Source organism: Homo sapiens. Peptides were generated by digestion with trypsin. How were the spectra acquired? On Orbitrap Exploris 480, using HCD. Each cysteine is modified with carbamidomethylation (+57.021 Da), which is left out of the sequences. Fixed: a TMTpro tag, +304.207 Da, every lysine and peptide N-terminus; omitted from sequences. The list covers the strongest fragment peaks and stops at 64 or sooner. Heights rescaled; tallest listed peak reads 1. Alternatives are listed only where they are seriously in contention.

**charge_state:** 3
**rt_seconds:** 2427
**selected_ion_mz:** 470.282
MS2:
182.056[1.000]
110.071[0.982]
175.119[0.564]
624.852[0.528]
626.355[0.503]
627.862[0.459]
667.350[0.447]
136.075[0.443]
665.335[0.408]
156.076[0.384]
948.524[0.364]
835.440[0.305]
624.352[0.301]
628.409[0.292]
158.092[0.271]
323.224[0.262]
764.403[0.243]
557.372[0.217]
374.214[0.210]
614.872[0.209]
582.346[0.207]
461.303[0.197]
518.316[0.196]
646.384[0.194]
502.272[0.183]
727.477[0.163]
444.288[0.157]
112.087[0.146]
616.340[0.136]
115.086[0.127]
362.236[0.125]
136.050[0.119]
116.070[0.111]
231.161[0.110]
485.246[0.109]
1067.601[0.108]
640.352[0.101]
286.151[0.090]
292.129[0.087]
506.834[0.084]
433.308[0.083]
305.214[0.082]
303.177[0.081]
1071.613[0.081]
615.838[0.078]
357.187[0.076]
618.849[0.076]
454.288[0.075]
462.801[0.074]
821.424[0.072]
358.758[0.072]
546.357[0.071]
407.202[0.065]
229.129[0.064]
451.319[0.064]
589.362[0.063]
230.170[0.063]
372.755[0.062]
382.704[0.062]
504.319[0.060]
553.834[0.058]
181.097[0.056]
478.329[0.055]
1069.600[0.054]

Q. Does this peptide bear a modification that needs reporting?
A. No reportable modification.

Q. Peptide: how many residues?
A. The peptide is 10 residues long.

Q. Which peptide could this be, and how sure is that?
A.
#1 RLAVYQAGAR (99%)

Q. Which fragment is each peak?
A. 112.087 immonium R-NH3, 136.075 immonium Y, 158.092 y1-NH3, 175.119 y1, 229.129 y2-NH3, 231.161 b1++, 286.151 y3-NH3, 303.177 y3, 305.214 intact tag, 323.224 b3++, 357.187 y4-NH3, 372.755 b4++, 374.214 y4, 382.704 y7++, 454.288 b5++, 485.246 y5-NH3, 502.272 y5, 518.316 b6++, 553.834 b7++, 557.372 b2-NH3, 582.346 b8++, 628.409 b3-NH3, 665.335 y6, 727.477 b4-NH3, 764.403 y7, 835.440 y8, 948.524 y9

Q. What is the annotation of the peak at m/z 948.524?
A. The annotation at m/z 948.524 is y9, which stands for the last 9 residues (LAVYQAGAR), charge 1+.

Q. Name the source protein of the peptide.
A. Apolipoprotein E (APOE, P02649), residues 176 to 185.

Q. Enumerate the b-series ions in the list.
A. b1, b3, b4, b5, b6, b7 and b8.